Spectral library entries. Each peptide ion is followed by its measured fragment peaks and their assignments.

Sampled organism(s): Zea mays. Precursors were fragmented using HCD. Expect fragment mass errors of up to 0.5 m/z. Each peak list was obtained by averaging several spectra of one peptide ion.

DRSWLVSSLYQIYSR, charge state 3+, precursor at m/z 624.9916
129.37 5
130.14 5
135.94 63 immonium Y
158.17 5 y1-NH3
173.19 7
175.16 14 y1
181.07 7
197.16 6
245.20 8 y2-NH3
262.20 16 y2
270.19 7
292.24 18
315.89 10
324.81 8
365.32 7
379.34 11 b6^2
408.26 9 y3-NH3
415.31 5 y6^2
425.27 39 y3
426.28 8 y3 isotope
448.37 7
538.38 51 y4
539.36 14 y4 isotope
545.26 18 b4
546.27 6 b4 isotope
630.45 14 a5
631.48 8
648.42 8 y5-H2O
649.39 19 y5-NH3
658.41 71 b5
659.41 19 b5 isotope
666.44 64 y5
667.46 16 y5 isotope
729.53 13 a6
757.51 31 b6
758.46 9 b6 isotope
794.45 5
812.53 6 y6-NH3
814.51 8
816.58 6
826.49 11 b7-H2O
827.55 6 b7-H2O isotope
829.51 100 y6
830.49 40 y6 isotope
831.54 6
844.52 8 b7
901.52 5
903.49 10
913.55 41 b8-H2O
914.53 16 b8-H2O isotope
915.61 5
931.56 34 b8
932.55 16 b8 isotope
942.58 14 y7
1016.61 21
1017.58 9
1029.59 15 y8
1030.64 7 y8 isotope
1044.58 36 b9
1045.61 16 b9 isotope
1116.61 33 y9
1117.59 14 y9 isotope
1207.76 7 b10
1335.70 7 b11
Reliability: 99%

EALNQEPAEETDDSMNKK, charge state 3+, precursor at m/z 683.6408
147.10 29 y1
169.08 32
175.07 25
201.11 100 b2
211.15 13
241.03 25
243.03 54
258.09 22 y2-NH3
298.04 31
329.18 12
365.09 20
427.15 25 b8^2
469.43 25
538.17 29 b5-H2O
556.29 17 b5 or b10^2
634.24 44 y11^2
666.24 20
671.31 43
722.27 36 y6
738.44 50 y13-H2O^2
816.51 16
837.33 29 y7
868.45 31 y15^2
905.40 30
939.44 16
940.35 15
976.40 29
1063.52 26
1064.48 24
1067.35 33 y9
1068.40 24 y9 isotope
1196.50 26 y10
1268.51 16
1364.55 57 y12
1365.52 37 y12 isotope
Reliability: 99%

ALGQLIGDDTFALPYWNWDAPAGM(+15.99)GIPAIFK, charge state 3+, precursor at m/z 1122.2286
120.15 14 immonium F
129.18 15
130.15 12
147.12 12 y1
157.19 11 a2
159.13 40 immonium W
185.13 11 b2
226.12 11
233.15 12
261.11 18
263.09 11
282.14 14
284.16 12
294.17 31 y2
300.19 10
301.18 12
327.07 10
370.28 10 b4
407.28 10 y3
412.29 11
429.18 10
447.19 15
451.20 10
455.28 12 a5
479.31 15
483.27 14 b5
515.19 14
543.23 20
551.38 11
559.41 36 y11^2
560.22 14
561.20 20
562.32 11
568.37 12 a6
575.29 100 y5
576.31 40 y5 isotope
596.35 11 b6
681.36 11
702.37 12
703.26 13
745.43 16 y7
746.37 12
844.41 13
845.38 11
862.40 17
930.34 10
949.51 11 y9
950.47 10
984.28 10
989.41 29
990.47 11
1018.47 11
1026.04 10
1053.50 21
1054.56 16
1101.41 12
1117.58 43 y11
1118.54 34 y11 isotope
1119.70 12
1188.66 15 y12
1189.57 10 y12 isotope
1202.64 15 b12
1303.70 16 y13
1314.31 10
Reliability: 99%